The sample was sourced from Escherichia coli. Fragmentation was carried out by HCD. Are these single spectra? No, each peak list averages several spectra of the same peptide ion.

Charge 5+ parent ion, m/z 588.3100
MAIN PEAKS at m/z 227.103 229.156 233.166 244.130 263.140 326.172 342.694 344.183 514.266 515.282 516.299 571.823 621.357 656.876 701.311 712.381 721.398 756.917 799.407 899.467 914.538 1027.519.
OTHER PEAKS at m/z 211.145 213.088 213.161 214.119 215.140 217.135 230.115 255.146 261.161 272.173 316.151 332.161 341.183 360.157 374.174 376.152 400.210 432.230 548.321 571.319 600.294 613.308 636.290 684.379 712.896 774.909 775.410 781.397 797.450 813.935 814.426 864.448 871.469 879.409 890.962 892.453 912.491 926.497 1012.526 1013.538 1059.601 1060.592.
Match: VNRDNISLDLGNNAEAVILREDMLPR
Probability correct: 99%
Modifications: none
Calculated mass: 2936.5138 Da
Bonds covered: 15 of 25
Source protein: Transcription termination/antitermination protein NusA (nusA, P0AFF6)
Position in protein: 145-170
Stretches of unproven order: V1-N2, R3-I6, G11-N12, L19-D22, M23-L24, P25-R26
Peak identities:
272.173: y2
516.299: y4
515.282: y8++
571.823: y9++
621.357: y10++
656.876: y11++
721.398: y12++
756.917: y13++
813.935: y14++
899.467: y16++
214.119: b2
712.381: b6
799.407: b7
400.210: b7++
912.491: b8
1027.519: b9
514.266: b9++
255.146: y2-NH3
613.308: y5-H2O
1012.526: y8-NH3
890.962: y16-NH3++
781.397: b7-H2O
684.379: a6
211.145: LP internal
213.161: VI internal
316.151: SLD internal
360.157: DML internal
814.426: y14++ 13C
1013.538: y8-NH3 13C